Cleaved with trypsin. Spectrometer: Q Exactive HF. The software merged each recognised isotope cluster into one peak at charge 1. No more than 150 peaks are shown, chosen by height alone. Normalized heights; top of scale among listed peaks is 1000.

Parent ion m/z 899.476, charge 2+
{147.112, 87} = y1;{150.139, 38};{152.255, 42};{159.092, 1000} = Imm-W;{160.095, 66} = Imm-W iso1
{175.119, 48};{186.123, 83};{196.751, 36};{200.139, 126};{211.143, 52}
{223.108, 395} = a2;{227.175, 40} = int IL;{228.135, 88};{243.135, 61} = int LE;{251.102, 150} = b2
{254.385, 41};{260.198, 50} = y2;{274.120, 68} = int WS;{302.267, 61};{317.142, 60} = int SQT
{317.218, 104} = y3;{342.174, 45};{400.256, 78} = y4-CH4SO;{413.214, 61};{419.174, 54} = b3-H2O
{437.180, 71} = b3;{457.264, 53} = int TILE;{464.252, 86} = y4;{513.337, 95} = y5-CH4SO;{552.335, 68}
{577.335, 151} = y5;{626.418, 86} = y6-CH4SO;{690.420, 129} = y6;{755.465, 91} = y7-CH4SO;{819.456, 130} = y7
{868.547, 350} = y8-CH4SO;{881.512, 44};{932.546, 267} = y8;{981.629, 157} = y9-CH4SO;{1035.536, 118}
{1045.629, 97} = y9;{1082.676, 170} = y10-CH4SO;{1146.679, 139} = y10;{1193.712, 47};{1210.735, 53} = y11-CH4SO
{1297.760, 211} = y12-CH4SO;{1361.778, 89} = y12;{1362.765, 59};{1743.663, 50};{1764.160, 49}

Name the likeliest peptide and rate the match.
SYWSQTILEILM(ox)GLK (prob. 99%)

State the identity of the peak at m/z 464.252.
The peak at m/z 464.252 belongs to y4, i.e. the last 4 residues (MGLK), charge 1+.